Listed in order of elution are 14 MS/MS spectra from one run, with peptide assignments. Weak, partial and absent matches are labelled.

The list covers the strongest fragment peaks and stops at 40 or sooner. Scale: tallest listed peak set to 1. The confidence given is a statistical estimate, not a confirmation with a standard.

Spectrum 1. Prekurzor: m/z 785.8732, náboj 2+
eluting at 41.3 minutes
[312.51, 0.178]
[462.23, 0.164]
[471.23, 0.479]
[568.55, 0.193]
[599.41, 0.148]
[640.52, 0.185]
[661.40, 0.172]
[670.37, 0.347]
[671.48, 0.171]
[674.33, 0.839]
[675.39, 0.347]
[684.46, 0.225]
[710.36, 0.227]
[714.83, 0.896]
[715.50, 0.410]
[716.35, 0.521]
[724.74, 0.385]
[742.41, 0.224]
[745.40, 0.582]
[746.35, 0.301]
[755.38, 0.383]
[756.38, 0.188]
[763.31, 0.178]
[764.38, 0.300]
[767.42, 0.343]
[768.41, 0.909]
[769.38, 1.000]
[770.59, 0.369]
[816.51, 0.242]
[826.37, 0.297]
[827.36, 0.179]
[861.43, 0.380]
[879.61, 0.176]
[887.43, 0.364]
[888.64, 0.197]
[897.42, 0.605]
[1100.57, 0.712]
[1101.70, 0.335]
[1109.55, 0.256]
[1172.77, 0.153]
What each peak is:
  462.23 y5
  661.40 y7
  861.43 y9
  1100.57 y12
  471.23 b5
  710.36 b8
  1109.55 b12
  763.31 b9-H2O
  764.38 b9-NH3
  1101.70 y12 iso1
Likeliest peptide: EAQAAPAAAEAQSPTAS (speculative, 30%) / something else (fair, 70%)

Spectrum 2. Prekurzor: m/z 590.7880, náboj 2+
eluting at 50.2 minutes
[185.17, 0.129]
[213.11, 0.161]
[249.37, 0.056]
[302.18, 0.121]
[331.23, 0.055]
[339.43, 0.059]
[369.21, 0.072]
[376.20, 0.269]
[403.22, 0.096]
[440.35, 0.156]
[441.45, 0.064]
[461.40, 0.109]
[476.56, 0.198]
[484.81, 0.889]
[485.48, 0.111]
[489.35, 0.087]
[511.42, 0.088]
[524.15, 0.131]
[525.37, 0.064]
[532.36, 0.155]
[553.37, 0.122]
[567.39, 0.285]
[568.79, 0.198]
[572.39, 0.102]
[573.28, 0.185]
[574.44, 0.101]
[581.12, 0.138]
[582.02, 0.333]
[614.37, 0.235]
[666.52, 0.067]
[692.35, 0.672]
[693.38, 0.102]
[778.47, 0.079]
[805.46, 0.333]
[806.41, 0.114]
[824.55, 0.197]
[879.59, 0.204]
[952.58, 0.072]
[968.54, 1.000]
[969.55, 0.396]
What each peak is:
  532.36 y4
  692.35 y5
  805.46 y6
  968.54 y7
  484.81 y7++
  213.11 b2
  376.20 b3
  489.35 b4
  778.47 b6
  185.17 a2
  461.40 a4
  403.22 y3 or y6++
  582.02 p-H2O++
  693.38 y5 iso1
  806.41 y6 iso1
  969.55 y7 iso1
Likeliest peptide: VIYIC(cam)ENNR (firm, 99%)

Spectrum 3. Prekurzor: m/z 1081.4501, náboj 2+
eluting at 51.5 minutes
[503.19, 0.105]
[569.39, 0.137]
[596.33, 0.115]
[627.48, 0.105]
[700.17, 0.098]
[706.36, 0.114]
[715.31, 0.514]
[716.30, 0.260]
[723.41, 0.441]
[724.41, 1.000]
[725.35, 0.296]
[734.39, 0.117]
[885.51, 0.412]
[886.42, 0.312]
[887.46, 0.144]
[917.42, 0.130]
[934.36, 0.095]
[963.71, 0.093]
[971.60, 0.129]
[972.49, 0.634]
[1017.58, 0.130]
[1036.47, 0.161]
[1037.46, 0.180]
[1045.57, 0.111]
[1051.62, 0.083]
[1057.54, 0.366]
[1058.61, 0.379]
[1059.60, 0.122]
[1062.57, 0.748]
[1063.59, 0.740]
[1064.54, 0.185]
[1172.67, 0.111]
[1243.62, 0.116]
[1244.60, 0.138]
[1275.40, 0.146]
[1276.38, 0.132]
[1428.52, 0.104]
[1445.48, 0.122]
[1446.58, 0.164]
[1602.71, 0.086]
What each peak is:
  503.19 y4
  715.31 y6
  885.51 y8
  1057.54 y10
  1172.67 y11
  1243.62 y12
  1602.71 y15
  972.49 y18++
  1446.58 b14
  1428.52 b14-H2O
  716.30 y6 iso1
Likeliest peptide: GC(cam)PEDEN(deam)DADGDGIPDKLDK as its M+1 isotope (fair, 80%) / GC(cam)PEDENDADGDGIPDKLDK as its M+2 isotope (speculative, 10%)

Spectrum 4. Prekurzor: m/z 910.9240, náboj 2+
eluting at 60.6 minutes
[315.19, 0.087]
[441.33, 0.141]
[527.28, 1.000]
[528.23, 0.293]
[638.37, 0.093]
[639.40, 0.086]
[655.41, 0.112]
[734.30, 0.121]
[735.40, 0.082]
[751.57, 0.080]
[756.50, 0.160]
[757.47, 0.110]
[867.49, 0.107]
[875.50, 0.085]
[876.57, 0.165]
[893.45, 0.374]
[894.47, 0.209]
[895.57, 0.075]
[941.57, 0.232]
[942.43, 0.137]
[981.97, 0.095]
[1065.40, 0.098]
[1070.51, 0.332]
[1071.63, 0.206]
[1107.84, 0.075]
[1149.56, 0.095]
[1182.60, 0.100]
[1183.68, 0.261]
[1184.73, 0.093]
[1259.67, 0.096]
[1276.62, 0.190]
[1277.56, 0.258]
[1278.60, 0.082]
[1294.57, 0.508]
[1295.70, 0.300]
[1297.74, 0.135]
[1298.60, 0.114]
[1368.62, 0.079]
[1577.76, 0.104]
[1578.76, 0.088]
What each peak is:
  315.19 y3
  527.28 y5
  655.41 y6
  756.50 y7
  941.57 y9
  1070.51 y10
  1183.68 y11
  1297.74 y12
  1368.62 y13
  638.37 b6
  751.57 b7
  1065.40 b10
  1294.57 b12
  1577.76 b15
  734.30 b7-NH3
  1149.56 b11-NH3
  1276.62 b12-H2O
  1277.56 b12-NH3
  528.23 y5 iso1
  942.43 y9 iso1
  1071.63 y10 iso1
  1184.73 y11 iso1
  1278.60 b12-NH3 iso1
  1295.70 b12 iso1
  1298.60 y12 iso1
  1578.76 b15 iso1
Likeliest peptide: MSYAANLENATQPDAPK (firm, 99%)

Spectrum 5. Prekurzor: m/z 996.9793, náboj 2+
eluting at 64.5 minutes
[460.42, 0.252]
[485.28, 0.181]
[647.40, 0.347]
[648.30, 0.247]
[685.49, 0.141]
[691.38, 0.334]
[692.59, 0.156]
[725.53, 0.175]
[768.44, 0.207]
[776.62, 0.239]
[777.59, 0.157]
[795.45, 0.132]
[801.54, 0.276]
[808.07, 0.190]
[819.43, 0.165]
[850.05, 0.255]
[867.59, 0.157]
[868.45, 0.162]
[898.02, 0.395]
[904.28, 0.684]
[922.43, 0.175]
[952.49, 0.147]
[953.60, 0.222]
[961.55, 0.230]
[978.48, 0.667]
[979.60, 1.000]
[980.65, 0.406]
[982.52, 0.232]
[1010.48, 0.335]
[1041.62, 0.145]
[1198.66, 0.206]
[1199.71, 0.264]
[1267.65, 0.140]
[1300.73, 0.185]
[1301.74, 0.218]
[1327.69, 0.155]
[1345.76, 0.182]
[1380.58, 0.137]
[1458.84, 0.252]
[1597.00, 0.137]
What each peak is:
  647.40 y5
  776.62 y6
  1198.66 y10
  922.43 y7-NH3
Likeliest peptide: IYTGVGTTGTTYEPM(ox)DLR as its M+2 isotope (tentative, 45%) / GQPISEIQEPIDYGSSSGK as its M+1 isotope (speculative, 25%) / something else (speculative, 30%)

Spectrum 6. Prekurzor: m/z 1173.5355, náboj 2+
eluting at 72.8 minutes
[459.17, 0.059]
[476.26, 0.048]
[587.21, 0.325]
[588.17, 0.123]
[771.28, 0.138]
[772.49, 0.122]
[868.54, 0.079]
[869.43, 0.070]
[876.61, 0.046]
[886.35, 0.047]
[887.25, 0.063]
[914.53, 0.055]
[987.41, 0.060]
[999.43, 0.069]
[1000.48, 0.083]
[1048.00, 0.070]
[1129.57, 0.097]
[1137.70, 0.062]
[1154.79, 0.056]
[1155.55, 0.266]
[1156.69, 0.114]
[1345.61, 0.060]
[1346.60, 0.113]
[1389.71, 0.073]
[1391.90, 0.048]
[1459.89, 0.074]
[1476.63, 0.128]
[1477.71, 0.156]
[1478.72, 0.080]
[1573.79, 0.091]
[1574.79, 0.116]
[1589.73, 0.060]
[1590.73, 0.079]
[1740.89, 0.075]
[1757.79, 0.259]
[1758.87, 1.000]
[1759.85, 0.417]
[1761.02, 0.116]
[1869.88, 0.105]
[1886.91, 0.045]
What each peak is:
  771.28 y7
  886.35 y8
  999.43 y9
  1389.71 y12
  1476.63 y13
  1589.73 y14
  1757.79 y16
  1886.91 y17
  1129.57 y20++
  459.17 b4
  1346.60 b12
  1574.79 b14
  868.54 y8-H2O
  1740.89 y16-NH3
  1869.88 y17-NH3
Likeliest peptide: SYAHQ(deam)PALSFQDLDYTSEGSK as its M+1 isotope (fair, 65%) / SYAHQPALSFQ(deam)DLDYTSEGSK as its M+1 isotope (speculative, 25%)

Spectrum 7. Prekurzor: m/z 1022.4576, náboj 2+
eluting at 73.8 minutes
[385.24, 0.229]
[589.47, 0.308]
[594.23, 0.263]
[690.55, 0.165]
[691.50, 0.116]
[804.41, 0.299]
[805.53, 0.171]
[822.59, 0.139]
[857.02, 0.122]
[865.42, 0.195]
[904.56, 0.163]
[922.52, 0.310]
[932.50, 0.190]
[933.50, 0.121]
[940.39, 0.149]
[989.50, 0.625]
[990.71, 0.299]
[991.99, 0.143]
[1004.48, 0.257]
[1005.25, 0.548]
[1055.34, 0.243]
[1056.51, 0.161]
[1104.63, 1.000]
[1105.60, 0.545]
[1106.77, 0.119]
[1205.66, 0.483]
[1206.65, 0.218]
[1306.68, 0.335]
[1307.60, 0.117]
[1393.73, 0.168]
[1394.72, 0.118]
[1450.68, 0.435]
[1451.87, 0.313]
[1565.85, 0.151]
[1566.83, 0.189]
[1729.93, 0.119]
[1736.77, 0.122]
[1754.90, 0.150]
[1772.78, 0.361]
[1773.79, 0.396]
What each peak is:
  385.24 y3
  589.47 y5
  690.55 y6
  804.41 y7
  932.50 y8
  989.50 y9
  1104.63 y10
  1205.66 y11
  1306.68 y12
  1393.73 y13
  1450.68 y14
  1565.85 y15
  594.23 b4
  940.39 b8
  1055.34 b9
  1772.78 b16
  922.52 b8-H2O
  805.53 y7 iso1
  933.50 y8 iso1
  1056.51 b9 iso1
  1105.60 y10 iso1
  1206.65 y11 iso1
  1307.60 y12 iso1
  1394.72 y13 iso1
  1451.87 y14 iso1
  1773.79 b16 iso1
Likeliest peptide: WEYDGSTTN(deam)GQNTGFIPR (firm, 98%)

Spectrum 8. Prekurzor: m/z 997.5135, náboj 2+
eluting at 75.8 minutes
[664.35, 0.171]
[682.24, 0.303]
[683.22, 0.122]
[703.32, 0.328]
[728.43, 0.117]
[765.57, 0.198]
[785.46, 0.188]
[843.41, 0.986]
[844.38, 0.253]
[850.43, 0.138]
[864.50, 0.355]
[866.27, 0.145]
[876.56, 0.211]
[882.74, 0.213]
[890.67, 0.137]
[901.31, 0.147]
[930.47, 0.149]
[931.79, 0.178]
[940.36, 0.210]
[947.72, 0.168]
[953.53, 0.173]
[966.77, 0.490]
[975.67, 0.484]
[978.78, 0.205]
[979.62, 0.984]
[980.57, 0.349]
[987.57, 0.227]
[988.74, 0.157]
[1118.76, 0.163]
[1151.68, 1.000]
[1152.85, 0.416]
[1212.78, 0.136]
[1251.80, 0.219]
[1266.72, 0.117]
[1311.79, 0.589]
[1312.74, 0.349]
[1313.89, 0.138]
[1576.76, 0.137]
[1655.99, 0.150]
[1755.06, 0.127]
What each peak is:
  890.67 y7
  987.57 y8
  1311.79 y11
  1655.99 y15
  1755.06 y16
  682.24 b7
  664.35 b7-H2O
  683.22 b7 iso1
  988.74 y8 iso1
  1312.74 y11 iso1
Likeliest peptide: HTVSAGEPLNPEVIDTWK as its M+1 isotope (fair, 80%) / something else (speculative, 20%)

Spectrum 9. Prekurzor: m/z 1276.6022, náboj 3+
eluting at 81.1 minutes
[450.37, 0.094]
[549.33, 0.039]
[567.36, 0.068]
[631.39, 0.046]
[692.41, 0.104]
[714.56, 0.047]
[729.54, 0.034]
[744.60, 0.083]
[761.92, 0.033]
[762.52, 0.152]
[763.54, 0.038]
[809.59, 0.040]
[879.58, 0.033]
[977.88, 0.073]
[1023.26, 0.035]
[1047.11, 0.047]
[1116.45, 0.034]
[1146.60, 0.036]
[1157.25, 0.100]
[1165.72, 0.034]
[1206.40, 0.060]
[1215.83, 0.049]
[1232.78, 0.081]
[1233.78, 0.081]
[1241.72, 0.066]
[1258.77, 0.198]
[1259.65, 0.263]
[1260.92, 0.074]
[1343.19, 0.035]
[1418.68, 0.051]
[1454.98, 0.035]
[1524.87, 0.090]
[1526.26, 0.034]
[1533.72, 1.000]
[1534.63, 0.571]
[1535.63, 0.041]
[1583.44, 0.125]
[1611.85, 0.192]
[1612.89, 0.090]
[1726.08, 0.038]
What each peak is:
  692.41 y5
  1047.11 y19++
  1157.25 y21++
  1583.44 y30++
  1611.85 y31++
  1726.08 y33++
  762.52 b7
  1258.77 b12
  744.60 b7-H2O
  1241.72 b12-NH3
  1533.72 y29++ or b30++
Likeliest peptide: YLTDLGVPASQLGTVGYGETRPVNSASSEDAWSEN(deam)R (fair, 75%) / YLTDLGVPASQLGTVGYGETRPVNSASSEDAWSENR(cit) (speculative, 5%) / something else (speculative, 20%)

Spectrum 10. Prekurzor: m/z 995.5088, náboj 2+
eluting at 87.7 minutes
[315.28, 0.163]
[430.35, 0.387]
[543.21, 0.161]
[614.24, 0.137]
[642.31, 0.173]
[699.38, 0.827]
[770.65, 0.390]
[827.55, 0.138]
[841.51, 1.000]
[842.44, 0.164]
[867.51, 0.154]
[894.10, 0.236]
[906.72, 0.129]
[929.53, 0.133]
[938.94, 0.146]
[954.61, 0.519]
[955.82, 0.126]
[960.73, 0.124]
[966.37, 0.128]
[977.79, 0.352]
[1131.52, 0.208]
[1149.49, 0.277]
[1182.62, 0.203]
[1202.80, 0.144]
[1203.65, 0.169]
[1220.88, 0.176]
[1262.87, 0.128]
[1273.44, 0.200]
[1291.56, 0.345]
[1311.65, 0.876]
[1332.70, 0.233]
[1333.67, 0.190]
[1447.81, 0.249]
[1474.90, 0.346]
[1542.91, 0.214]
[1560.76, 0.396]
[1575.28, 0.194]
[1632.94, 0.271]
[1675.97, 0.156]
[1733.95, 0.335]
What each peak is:
  315.28 y3
  430.35 y4
  543.21 y5
  642.31 y6
  699.38 y7
  770.65 y8
  841.51 y9
  954.61 y10
  1182.62 y12
  1311.65 y13
  1474.90 y14
  1632.94 y16
  1733.95 y17
  867.51 y17++
  938.94 y19++
  1149.49 b11
  1291.56 b13
  1447.81 b15
  1560.76 b16
  1675.97 b17
  894.10 y18-H2O++
  929.53 y19-H2O++
  1131.52 b11-H2O
  1202.80 b12-H2O
  1203.65 b12-NH3
  1542.91 b16-H2O
  842.44 y9 iso1
Likeliest peptide: NAATGTYEDLLAAGVIDPAK (firm, 99%)

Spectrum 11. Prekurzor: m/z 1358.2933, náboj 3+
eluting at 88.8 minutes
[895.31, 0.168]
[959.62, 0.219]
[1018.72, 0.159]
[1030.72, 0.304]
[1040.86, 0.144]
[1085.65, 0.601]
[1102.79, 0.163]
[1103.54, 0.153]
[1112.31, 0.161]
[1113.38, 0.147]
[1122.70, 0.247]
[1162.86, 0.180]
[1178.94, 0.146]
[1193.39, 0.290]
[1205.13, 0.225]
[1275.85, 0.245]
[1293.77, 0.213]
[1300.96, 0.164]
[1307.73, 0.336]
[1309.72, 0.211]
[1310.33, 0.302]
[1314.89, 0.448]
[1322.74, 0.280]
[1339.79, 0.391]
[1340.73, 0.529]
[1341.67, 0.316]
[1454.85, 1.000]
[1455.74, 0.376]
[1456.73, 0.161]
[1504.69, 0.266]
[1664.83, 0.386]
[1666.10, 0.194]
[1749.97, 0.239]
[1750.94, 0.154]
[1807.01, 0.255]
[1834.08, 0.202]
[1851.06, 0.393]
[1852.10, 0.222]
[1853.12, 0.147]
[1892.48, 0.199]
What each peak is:
  1030.72 y9
  1275.85 y11
  1749.97 y16
  1807.01 y17
  1018.72 y19++
  1309.72 y24++
  1307.73 b13
  1454.85 b14
  1664.83 b16
  1851.06 b18
  1892.48 b36++
  1102.79 y20-H2O++
  1300.96 y24-H2O++
  1834.08 b18-NH3
  1339.79 b26-H2O++
  1455.74 b14 iso1
  1852.10 b18 iso1
Likeliest peptide: AADEVLAGQHDAEFPLSVWQTGSGTQTNMNTNEVLANR as its M+1 isotope (tentative, 40%) / AADEVLAGQHDAEFPLSVWQ(deam)TGSGTQTNMNTNEVLANR (speculative, 30%) / AADEVLAGQ(deam)HDAEFPLSVWQTGSGTQTNMNTNEVLANR (speculative, 5%) / something else (speculative, 25%)

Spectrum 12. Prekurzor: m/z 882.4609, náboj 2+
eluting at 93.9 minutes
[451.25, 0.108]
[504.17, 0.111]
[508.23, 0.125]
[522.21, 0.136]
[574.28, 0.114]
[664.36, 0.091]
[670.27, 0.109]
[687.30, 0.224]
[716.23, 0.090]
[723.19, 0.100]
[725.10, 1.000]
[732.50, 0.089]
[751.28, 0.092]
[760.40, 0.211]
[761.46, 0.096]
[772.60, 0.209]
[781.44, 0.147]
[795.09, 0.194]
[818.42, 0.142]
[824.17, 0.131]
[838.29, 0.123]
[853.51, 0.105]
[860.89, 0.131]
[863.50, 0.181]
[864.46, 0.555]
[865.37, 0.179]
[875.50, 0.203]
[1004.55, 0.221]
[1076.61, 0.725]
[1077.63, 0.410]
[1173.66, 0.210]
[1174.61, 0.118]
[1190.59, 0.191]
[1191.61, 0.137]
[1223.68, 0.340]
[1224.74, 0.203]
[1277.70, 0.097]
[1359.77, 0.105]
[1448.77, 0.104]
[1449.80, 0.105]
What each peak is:
  504.17 y4
  1076.61 y10
  1223.68 y11
  1448.77 y14
  725.10 y14++
  760.40 y15++
  687.30 b7
  1277.70 y12-NH3
  451.25 b5-H2O
  522.21 b6-H2O
  670.27 b7-NH3
  1077.63 y10 iso1
  1224.74 y11 iso1
  1449.80 y14 iso1
Likeliest peptide: ENAPGAFPFTAGVFPLK as its M+1 isotope (good, 90%)

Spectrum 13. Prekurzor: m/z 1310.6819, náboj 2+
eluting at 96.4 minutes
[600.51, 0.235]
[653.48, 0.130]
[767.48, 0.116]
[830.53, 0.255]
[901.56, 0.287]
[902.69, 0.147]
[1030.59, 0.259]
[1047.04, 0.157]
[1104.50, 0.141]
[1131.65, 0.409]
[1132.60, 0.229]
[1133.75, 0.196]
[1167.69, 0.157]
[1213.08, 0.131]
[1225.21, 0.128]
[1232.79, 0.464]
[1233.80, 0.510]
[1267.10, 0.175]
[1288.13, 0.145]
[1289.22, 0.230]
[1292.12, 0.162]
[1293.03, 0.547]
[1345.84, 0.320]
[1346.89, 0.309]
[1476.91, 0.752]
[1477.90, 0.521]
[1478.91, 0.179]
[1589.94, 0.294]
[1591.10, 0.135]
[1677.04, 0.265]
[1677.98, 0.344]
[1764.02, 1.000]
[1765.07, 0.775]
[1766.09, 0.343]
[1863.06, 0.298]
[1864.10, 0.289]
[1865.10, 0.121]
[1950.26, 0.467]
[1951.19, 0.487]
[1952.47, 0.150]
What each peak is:
  600.51 y5
  830.53 y7
  901.56 y8
  1131.65 y10
  1232.79 y11
  1345.84 y12
  1476.91 y13
  1677.04 y15
  1764.02 y16
  1863.06 y17
  1950.26 y18
  1047.04 y20++
  1167.69 y22++
  653.48 b7-NH3
  1030.59 b11 or y9
  1589.94 y14 or b16
  902.69 y8 iso1
  1132.60 y10 iso1
  1346.89 y12 iso1
  1477.90 y13 iso1
  1677.98 y15 iso1
  1765.07 y16 iso1
  1864.10 y17 iso1
  1951.19 y18 iso1
Likeliest peptide: TALQNAASVSSLMLTTEAMVAERPK as its M+1 isotope (good, 95%)

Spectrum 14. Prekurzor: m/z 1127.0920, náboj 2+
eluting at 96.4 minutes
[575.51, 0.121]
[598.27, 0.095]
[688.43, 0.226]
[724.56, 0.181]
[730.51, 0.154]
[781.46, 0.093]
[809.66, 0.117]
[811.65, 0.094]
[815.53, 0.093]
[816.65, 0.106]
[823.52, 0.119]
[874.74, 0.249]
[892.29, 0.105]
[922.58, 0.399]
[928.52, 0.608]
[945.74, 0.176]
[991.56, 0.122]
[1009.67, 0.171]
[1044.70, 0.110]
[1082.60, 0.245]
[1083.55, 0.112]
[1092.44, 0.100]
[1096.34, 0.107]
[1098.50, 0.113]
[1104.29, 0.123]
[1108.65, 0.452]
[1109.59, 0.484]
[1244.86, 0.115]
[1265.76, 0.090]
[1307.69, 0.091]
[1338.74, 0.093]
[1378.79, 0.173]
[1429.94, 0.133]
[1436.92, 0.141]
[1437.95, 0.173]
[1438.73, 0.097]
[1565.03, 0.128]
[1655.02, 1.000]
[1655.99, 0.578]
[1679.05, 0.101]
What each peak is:
  575.51 y5
  688.43 y6
  874.74 y7
  945.74 y8
  1244.86 y11
  1429.94 y13
  1655.02 y15
  892.29 y16++
  1098.50 y20++
  598.27 b6
  823.52 b8
  1307.69 b13
  1378.79 b14
  1565.03 b15
  991.56 b10-NH3
  1655.99 y15 iso1
Likeliest peptide: GLVEAQPQNADALAWLAETVR as its M+1 isotope (firm, 99%)

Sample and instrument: Sample source (organism): Myxococcus xanthus DK 1622. Proteomics of Myxococcus xanthus colony boundaries formed between wild-type DK1622 and the incompatible immunity mutant ΔMXAN_0049 on agar plates. Cells from the boundary zone are compared with cells from non-boundary interaction zones (DK1622 against DK1622 and ΔMXAN_0049 against ΔMXAN_0049), with three biological replicates each. Colony cells at interaction zone scraped from CTT agar, sonicated in PBS, reduced/alkylated, filter desalted, trypsin in-solution digest, ZipTip C18; nano-LC C18 (Reprosil) 120 min gradient, LTQ Orbitrap Velos Pro, DDA top10 CID. The digestion used trypsin. Instrument: LTQ Orbitrap Velos; fragmentation: CID. MS2 resolution: low (0.5 m/z tolerance).